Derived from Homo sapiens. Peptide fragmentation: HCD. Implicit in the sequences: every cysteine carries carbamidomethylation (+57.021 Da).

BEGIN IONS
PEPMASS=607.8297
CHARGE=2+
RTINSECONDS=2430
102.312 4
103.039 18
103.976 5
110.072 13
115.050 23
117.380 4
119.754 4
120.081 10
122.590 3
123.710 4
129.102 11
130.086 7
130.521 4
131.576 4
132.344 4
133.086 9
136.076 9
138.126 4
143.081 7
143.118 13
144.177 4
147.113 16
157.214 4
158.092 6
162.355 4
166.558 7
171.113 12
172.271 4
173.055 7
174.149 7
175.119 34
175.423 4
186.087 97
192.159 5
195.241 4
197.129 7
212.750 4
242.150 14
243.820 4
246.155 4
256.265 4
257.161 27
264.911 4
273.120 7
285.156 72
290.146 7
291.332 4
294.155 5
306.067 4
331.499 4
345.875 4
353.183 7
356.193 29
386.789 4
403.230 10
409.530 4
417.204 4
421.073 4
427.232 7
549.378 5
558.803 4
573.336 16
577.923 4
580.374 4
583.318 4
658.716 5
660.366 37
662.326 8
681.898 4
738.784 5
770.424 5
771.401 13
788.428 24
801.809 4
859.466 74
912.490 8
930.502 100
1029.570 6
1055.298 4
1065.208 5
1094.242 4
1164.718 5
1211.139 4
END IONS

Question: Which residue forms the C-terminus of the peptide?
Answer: It is arginine (R).

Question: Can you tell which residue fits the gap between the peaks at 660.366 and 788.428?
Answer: Gap 128.062: glutamine (Q), residue mass 128.059.

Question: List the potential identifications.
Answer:
1. (carb)-AAVAAQSGILDR [firm]

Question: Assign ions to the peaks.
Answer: y1 (175.119); y2 (290.146); y3 (403.230); y5 (573.336); y6 (660.366); y7 (788.428); y8 (859.466); y9 (930.502); y10 (1029.570); b1 (115.050); b2 (186.087); b3 (285.156); b4 (356.193); b5 (427.232); y2-17 (273.120); y7-18 (770.424); y7-17 (771.401); y9-18 (912.490); a2 (158.092); a3 (257.161); int(AA) (143.081); int(AV-28) (143.118); int(AV) (171.113); int(AVA) (242.150)

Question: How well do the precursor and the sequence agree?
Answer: The error is +2.8 ppm, given a calculated m/z of 607.8280.

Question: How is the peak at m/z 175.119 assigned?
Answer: Ion y1 is the peak at m/z 175.119: the last residue (R), charge 1+.

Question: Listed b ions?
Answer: b1, b2, b3, b4 and b5.